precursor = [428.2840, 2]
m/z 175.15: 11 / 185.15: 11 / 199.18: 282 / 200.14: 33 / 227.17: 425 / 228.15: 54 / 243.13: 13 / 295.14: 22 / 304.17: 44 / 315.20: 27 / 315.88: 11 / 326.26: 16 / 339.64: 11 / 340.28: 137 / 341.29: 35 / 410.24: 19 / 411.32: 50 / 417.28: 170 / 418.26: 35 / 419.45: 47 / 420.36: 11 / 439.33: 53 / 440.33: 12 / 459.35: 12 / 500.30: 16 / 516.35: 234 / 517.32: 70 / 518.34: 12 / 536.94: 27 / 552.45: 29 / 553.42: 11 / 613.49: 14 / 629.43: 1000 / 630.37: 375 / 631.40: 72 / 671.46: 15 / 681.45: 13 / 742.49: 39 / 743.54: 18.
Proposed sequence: LILVLER
Est. probability: 0.35
Not ruled out: LLLVLER (0.30); ILLVLER (0.30)
These differ only by I and L, which have the same mass.
Annotation (best match):
m/z 175.15: 11 y1 / 185.15: 11 unassigned / 199.18: 282 a2 / 200.14: 33 unassigned / 227.17: 425 b2 / 228.15: 54 unassigned / 243.13: 13 unassigned / 295.14: 22 unassigned / 304.17: 44 y2 / 315.20: 27 y5(2+) / 315.88: 11 unassigned / 326.26: 16 unassigned / 339.64: 11 unassigned / 340.28: 137 b3 / 341.29: 35 unassigned / 410.24: 19 unassigned / 411.32: 50 a4 / 417.28: 170 y3 / 418.26: 35 y3 M+1 / 419.45: 47 precursor-18(2+) / 420.36: 11 unassigned / 439.33: 53 b4 / 440.33: 12 b4 M+1 / 459.35: 12 unassigned / 500.30: 16 unassigned / 516.35: 234 y4 / 517.32: 70 y4 M+1 / 518.34: 12 unassigned / 536.94: 27 unassigned / 552.45: 29 b5 / 553.42: 11 b5 M+1 / 613.49: 14 unassigned / 629.43: 1000 y5 / 630.37: 375 y5 M+1 / 631.40: 72 unassigned / 671.46: 15 unassigned / 681.45: 13 b6 / 742.49: 39 y6 / 743.54: 18 y6 M+1.

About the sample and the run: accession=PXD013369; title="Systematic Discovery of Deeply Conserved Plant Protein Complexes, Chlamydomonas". Sample from Chlamydomonas reinhardtii. Conditions of this sample: run type: fraction series; strain: UTEX 2337 (cell wall-less); material: whole cells; extract: nuclear extract (CelLytic PN kit); method: size exclusion fractionation (BioSep-SEC-s4000), Orbitrap Fusion; fraction: 34. The protein sample was treated with trypsin for digestion. Fragment masses are of low resolution, good to about 0.5 m/z.